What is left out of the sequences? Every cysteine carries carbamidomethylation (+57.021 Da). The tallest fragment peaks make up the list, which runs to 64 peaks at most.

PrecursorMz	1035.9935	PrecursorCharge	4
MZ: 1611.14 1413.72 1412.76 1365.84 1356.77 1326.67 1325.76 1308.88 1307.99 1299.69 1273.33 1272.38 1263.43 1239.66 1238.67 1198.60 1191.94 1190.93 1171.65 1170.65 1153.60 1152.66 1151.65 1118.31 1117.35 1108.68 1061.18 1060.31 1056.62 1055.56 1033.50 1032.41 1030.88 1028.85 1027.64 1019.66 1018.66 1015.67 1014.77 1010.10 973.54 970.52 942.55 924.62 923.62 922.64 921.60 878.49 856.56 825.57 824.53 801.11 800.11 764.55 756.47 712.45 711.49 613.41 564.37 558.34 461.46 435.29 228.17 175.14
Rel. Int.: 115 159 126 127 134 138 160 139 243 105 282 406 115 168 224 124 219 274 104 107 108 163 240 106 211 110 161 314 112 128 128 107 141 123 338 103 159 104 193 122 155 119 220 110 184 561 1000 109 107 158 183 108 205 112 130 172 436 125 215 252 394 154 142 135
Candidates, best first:
- VKDSQPTSVLDENNAYFNPQHDAGTSSSDDPLFEFLR	0.90
Chemical formula: C180H266N48O65; Theoretical neutral mass: 4139.8985 Da; Mass error: +11.2 ppm; Cleavages seen: 23 of 36; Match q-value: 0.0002; Protein match: Uncharacterized protein (Tb10.70.1620, Q38B62); Location: 94-130; Species: Trypanosoma brucei; Order not fixed by the main ion series: V1-K2, D3-Q5, P6-T7, S8-V9, P19-T25, F35-L36
Ions assigned:
175.14	y1
435.29	y3
564.37	y4
711.49	y5
824.53	y6
921.60	y7
461.46	y7++
1151.65	y9
1238.67	y10
1325.76	y11
1412.76	y12
1060.31	y19++
1117.35	y20++
1190.93	y21++
1272.38	y22++
1307.99	y23++
228.17	b2
558.34	b5
756.47	b7
942.55	b9
1055.56	b10
1170.65	b11
1299.69	b12
1413.72	b13
764.55	b14++
800.11	b15++
1611.14	b30++
1018.66	y8-H2O
1027.64	a10
712.45	y5 M+1
922.64	y7 M+1
1019.66	y8-H2O M+1
1239.66	y10 M+1
1326.67	y11 M+1

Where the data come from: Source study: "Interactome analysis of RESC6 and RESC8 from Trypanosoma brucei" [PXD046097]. In terms of species, the sample is from Trypanosoma brucei. Recorded for this sample: strain: procyclic form 29-13; material: mitochondrial extract; extract: streptavidin pulldown of biotinylated proteins; genotype: RESC6-TurboID, RESC14 RNAi. The enzyme used for digestion was trypsin. Fragmentation was carried out by HCD, with Orbitrap Fusion Lumos as the instrument. Low-resolution MS/MS; allow 0.5 m/z on fragment masses.